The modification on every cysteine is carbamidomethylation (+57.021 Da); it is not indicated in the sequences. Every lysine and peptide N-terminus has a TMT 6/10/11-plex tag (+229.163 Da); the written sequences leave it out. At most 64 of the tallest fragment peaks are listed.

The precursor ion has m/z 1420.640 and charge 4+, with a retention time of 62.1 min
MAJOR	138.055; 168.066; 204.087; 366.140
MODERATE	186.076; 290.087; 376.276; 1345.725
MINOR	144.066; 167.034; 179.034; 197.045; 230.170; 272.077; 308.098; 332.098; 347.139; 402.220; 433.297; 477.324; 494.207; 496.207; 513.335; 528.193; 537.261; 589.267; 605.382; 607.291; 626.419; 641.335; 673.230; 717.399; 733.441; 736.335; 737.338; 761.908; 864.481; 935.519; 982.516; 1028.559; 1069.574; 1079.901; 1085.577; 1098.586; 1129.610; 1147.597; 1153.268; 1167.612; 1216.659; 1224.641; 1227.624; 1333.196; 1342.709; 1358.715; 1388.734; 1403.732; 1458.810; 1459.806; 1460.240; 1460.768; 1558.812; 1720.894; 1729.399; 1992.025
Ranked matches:
- GDTHTQILEGLQFNLTQTSEADIHK plus an N-glycan near 2425 Da; its composition is open 90%
Precursor neutral mass: 5678.531 Da
Identified fragments:
y1 376.28
y2 513.34
y3 626.42
y7 1028.56
y8 1129.61
y10 1358.72
b2 402.22
b7 982.52
b9 1224.64
b10²⁺ 641.34
b12²⁺ 761.91
ox HexNAc fragment 138.06
ox HexNAc fragment 144.07
ox HexNAc-2H2O 168.07
ox HexNAc-H2O 186.08
ox HexNAc 204.09
ox HexHexNAc 366.14
ox Hex2HexNAc 528.19
Y0³⁺ 1085.58
Y1³⁺ 1153.27
Y1²⁺ 1729.40
intact tag 230.17

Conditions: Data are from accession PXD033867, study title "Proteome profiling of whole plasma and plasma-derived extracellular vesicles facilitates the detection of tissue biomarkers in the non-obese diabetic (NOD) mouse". Sample origin: Mus musculus. Plasma depleted of albumin, transferrin and IgG, TMT 10-plex labelled, peptides fractionated by HiRIEF (IPG 3-10), then LC-MS/MS on Q Exactive HF. Experimental condition: strain: NOD; fraction: HiRIEF fraction 02. Digestion: trypsin. Spectra from Q Exactive HF, fragmentation method HCD.